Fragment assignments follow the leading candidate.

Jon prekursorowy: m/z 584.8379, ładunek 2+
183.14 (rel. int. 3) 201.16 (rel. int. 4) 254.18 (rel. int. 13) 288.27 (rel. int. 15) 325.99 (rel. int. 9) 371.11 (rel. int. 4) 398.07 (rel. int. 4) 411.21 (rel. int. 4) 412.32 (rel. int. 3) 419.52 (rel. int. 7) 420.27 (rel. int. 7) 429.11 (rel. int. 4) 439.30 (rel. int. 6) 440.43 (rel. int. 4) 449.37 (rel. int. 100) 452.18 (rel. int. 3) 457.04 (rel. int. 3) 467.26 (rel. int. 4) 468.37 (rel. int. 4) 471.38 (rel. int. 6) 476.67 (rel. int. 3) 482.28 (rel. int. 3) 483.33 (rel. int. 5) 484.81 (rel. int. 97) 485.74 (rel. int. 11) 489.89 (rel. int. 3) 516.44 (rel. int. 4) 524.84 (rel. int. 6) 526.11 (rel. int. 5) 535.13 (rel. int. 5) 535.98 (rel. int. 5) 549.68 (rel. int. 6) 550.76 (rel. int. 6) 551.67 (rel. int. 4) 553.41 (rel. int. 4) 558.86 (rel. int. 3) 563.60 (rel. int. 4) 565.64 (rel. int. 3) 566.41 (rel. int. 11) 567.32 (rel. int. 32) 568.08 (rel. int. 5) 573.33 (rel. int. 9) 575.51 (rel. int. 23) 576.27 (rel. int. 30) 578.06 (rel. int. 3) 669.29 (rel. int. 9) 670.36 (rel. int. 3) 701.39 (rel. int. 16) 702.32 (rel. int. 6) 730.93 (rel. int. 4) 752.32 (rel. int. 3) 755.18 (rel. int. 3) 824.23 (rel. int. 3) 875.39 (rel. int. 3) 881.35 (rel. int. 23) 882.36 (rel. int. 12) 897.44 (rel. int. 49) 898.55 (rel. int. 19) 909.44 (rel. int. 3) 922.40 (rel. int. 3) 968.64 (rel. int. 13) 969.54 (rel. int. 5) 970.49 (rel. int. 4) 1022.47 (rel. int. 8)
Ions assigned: {"b2-H2O": 183.14, "b2": 201.16, "b3-H2O": 254.18, "y3-NH3": 371.11, "y8++": 449.37, "y9++": 484.81, "y4": 516.44, "y6": 701.39, "y6 M+1": 702.32, "y8": 897.44, "y8 M+1": 898.55, "b9": 909.44, "y9": 968.64, "y9 M+1": 969.54, "b10": 1022.47}
Likeliest peptide: VTAPVGQQQLK [confident]
Modified residues: none | Calculated mass: 1167.6612 Da | Explained intensity: 50% | Backbone bonds with an ion: 6 of 10 | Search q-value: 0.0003 | Species: Ceratopteris richardii | Measured neutral mass: 1167.661 Da

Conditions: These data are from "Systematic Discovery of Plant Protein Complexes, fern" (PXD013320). Sample: Ceratopteris richardii. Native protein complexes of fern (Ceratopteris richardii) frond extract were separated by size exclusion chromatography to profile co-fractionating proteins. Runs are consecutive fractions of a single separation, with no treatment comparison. The sample: run type: fraction series; material: frond extract; extract: native extract, size exclusion chromatography. Peptides were generated by digestion with trypsin. Data were collected on Orbitrap Fusion. Low-resolution MS/MS; allow 0.5 m/z on fragment masses.